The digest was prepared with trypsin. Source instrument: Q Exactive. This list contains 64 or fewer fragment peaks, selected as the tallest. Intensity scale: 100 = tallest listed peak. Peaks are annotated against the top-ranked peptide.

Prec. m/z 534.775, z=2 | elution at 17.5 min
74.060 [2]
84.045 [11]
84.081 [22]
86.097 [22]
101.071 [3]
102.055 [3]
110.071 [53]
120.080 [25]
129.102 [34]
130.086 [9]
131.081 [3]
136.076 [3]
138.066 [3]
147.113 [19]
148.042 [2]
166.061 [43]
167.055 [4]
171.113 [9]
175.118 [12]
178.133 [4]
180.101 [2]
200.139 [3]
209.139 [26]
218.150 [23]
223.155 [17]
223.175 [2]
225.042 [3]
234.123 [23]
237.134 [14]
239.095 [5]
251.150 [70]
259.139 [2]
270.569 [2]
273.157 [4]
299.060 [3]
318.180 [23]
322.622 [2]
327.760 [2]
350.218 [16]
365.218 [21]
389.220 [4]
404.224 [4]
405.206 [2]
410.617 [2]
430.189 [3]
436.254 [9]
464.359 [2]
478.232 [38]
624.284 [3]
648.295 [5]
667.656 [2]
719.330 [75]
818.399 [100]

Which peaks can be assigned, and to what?
175.12: y1 | 404.22: y3 | 648.30: y5 | 719.33: y6 | 818.40: y7 | 478.23: y8^2 | 251.15: b2 | 350.22: b3 | 259.14: y2-NH3 | 223.16: a2 | 171.11: int VA | 209.14: int HV-CO | 237.13: int HV | 74.06: imm T | 84.05: imm E-H2O | 86.10: imm L/I | 101.07: imm Q | 102.06: imm E | 110.07: imm H

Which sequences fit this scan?
IHVADEQTR
Match probability: 0.99

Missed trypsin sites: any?
None were missed.